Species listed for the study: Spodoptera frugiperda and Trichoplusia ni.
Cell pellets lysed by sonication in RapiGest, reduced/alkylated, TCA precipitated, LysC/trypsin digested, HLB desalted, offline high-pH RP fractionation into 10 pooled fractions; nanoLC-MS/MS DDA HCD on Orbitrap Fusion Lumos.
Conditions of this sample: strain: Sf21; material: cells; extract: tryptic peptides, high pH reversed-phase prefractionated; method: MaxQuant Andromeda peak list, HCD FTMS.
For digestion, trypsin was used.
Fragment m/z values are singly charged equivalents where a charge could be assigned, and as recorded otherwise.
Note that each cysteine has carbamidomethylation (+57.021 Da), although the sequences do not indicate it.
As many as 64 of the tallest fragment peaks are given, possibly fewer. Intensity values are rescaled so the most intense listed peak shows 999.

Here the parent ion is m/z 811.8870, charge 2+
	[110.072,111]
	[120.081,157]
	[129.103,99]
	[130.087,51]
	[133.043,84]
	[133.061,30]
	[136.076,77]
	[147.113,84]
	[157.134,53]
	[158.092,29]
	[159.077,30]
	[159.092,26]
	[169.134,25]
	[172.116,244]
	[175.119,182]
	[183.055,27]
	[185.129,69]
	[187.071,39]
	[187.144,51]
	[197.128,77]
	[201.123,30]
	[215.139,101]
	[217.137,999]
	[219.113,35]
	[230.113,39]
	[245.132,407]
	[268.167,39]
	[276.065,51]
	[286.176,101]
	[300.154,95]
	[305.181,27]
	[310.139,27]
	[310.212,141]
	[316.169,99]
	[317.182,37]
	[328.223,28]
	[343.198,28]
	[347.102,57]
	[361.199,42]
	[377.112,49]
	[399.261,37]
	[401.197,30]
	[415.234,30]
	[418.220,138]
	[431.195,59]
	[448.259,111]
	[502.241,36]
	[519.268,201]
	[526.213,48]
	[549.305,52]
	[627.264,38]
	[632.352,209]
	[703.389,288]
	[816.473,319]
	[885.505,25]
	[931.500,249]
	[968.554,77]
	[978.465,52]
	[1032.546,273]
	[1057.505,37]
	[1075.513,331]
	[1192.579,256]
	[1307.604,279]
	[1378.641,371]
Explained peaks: y1 at 175.119 | y2 at 361.199 | y3 at 418.220 | y4 at 519.268 | y5 at 632.352 | y6 at 703.389 | y7 at 816.473 | y8 at 931.500 | y9 at 1032.546 | y10 at 1192.579 | y11 at 1307.604 | y12 at 1378.641 | b2 at 245.132 | b3 at 316.169 | b4 at 431.195 | y1-NH3 at 158.092 | y3-NH3 at 401.197 | y4-NH3 at 502.241 | a2 at 217.137 | int(LA-CO) at 157.134 | int(TG) at 159.077 | int(LA) at 185.129 | int(AD) at 187.071 | int(LT-CO) at 187.144 | int(LT-H2O) at 197.128 | int(LT) at 215.139 | int(ALT-H2O) at 268.167 | int(DC) at 276.065 | int(ALT) at 286.176 | int(LAD) at 300.154 | int(ALTG) at 343.198 | int(ADC) at 347.102 | int(DCT) at 377.112 | int(LALT) at 399.261 | immonium C(cam) at 133.043 | immonium W at 159.092
Plausible peptides:
* MLADCTDLALTGWR [99%]
Modified residues: only the fixed ones; Error: +0.1 ppm; Bonds covered: 12 of 13; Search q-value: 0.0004; Observed mass: 1621.759 Da